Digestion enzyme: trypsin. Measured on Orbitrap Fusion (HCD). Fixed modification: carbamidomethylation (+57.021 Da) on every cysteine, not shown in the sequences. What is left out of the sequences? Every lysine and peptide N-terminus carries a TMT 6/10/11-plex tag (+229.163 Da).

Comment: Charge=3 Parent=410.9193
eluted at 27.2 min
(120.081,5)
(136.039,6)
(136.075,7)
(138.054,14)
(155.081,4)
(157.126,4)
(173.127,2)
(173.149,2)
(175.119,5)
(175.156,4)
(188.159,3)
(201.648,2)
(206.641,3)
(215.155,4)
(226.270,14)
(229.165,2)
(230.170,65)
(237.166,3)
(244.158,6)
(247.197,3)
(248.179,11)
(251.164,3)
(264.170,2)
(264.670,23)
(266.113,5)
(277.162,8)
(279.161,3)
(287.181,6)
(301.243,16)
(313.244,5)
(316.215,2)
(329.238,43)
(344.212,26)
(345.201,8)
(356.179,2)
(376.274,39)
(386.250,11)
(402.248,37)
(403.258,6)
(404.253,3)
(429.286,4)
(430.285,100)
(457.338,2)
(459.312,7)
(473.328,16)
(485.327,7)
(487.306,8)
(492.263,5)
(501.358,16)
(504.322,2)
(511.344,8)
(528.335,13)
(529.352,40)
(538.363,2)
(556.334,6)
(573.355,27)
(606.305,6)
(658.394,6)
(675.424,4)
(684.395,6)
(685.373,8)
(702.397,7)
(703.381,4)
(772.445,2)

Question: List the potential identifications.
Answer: VTVENT(-h2o)K
Estimated probability: 0.90

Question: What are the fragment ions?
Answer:
- 430.285: b2
- 230.170: intact tag
- 329.238: b1
- 529.352: b3
- 376.274: y1
- 573.355: y3
- 301.243: a1
- 501.358: a3
- 511.344: b3-H2O
- 685.373: y4-NH3
- 702.397: y4
- 459.312: y2
- 556.334: y3-NH3
- 658.394: b4
- 287.181: y3 2+
- 772.445: b5

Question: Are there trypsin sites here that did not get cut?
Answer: Count: 0.

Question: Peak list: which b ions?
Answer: b1, b2, b3, b4 and b5.

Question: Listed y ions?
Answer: y1, y2, y3 and y4.